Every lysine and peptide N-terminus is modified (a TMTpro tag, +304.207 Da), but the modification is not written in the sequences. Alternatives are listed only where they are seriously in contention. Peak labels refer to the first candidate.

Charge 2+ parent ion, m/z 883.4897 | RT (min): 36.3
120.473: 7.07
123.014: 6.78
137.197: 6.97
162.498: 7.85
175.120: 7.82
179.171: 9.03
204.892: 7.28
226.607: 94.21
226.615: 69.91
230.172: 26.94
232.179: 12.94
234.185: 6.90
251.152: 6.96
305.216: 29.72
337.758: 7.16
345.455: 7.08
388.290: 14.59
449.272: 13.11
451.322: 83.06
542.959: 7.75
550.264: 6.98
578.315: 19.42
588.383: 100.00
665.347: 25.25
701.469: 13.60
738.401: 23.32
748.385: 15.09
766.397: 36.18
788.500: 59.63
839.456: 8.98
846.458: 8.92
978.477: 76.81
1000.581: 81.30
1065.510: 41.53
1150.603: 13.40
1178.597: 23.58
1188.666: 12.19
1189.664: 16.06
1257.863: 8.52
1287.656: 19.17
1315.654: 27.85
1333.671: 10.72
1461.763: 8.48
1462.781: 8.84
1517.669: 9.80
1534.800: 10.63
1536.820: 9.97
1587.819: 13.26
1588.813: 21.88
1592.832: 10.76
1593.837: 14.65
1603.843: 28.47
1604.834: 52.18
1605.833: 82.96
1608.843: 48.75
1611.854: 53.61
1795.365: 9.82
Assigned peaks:
y1	451.322
y2	588.383
y3	701.469
y4	788.500
y6	1000.581
y8	1188.666
b2	449.272
b3	578.315
b4	665.347
b5	766.397
b7	978.477
b8	1065.510
b9	1178.597
b10	1315.654
b5-H2O	748.385
a5	738.401
a9	1150.603
a10	1287.656
int. LH	251.152
int. PDSLH	550.264
whole tag	305.216
y8 13C	1189.664
Candidates:
1. GSESTPDSLHK 99%
PTMs: only the fixed ones | Monoisotopic mass: 1764.9503 Da | Source protein: Liprin-alpha-3 (Ppfia3, P60469) | Species: Mus musculus | Neutral mass: 1764.965 Da | Order taken from the database: G1-S2, P6-D7

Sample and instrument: The analysed material came from Mus musculus. Experimental condition: run type: fraction series; material: neocortex; fraction: basic pH fraction 54. Digestion was done with trypsin. Recorded with HCD fragmentation (instrument: Orbitrap Exploris 480).